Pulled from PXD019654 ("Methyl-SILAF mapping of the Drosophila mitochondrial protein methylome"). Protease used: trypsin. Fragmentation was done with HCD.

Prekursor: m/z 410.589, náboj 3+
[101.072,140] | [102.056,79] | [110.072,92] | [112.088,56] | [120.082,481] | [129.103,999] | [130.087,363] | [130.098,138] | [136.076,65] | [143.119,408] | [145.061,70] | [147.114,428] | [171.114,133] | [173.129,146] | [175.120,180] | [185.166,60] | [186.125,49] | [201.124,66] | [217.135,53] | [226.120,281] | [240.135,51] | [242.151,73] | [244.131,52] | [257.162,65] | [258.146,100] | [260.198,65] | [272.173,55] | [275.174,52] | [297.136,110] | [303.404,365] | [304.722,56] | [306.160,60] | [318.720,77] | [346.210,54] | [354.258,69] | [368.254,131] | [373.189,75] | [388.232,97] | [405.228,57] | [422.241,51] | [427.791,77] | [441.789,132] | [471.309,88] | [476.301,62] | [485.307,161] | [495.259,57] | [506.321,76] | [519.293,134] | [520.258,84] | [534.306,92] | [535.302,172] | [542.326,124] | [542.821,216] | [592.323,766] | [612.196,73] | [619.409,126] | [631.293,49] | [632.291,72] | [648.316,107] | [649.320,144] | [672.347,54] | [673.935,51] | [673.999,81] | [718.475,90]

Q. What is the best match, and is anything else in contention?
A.
1. RRPLIVFSNK, probability 0.99

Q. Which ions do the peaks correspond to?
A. 112.088: imm(R-17), 120.082: imm(F), 129.103: y1-18, 130.087: y1-17, 147.114: y1, 244.131: y2-17, 318.720: b5^2, 368.254: b6^2, 441.789: b7^2, 476.301: b8-18^2, 485.307: b8^2, 495.259: y4, 506.321: b4-17, 542.326: b9^2, 619.409: b5-17, 718.475: b6-17

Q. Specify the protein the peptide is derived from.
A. DEAD box protein 21E2 (Dbp21E2, Q9VPT3), residues 366 to 375.

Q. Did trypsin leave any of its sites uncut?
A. Uncut after R1; total 1.